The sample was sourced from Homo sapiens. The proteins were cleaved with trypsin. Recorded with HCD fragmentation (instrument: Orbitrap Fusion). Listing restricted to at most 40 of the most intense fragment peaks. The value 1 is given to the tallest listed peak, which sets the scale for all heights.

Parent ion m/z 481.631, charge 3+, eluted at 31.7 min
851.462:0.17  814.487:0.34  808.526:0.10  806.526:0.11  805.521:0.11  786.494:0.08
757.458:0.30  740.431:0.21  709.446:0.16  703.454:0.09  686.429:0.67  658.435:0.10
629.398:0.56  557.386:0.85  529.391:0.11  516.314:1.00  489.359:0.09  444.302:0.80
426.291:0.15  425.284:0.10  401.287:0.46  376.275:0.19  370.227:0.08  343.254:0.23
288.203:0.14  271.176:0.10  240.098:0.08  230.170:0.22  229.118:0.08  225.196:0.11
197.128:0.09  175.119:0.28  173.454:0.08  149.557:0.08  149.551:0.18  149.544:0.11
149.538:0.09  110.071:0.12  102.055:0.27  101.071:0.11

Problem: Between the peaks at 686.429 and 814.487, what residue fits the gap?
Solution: Subtraction gives 128.058, which matches the residue mass of glutamine (Q) (128.059).

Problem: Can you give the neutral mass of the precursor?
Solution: Mass (neutral) 1441.871 Da, computed as (m/z − 1.00728) × 3.

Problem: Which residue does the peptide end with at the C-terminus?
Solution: Arginine, i.e. R.

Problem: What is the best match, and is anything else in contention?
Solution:
  [TMT6plex]-LTLEQIDLIR 0.99

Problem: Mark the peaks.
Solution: y1 at 175.119, y2 at 288.203, y3 at 401.287, y4 at 516.314, y5 at 629.398, y6 at 757.458, b1 at 343.254, b2 at 444.302, b3 at 557.386, b4 at 686.429, b5 at 814.487, y2-NH3 at 271.176, y6-NH3 at 740.431, y6-H2O 2+ at 370.227, b2-H2O at 426.291, a3 at 529.391, a4 at 658.435, a5 at 786.494, internal ID at 229.118, immonium Q at 101.071, immonium E at 102.055, cleaved tag at 230.170

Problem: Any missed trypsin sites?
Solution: Zero missed sites.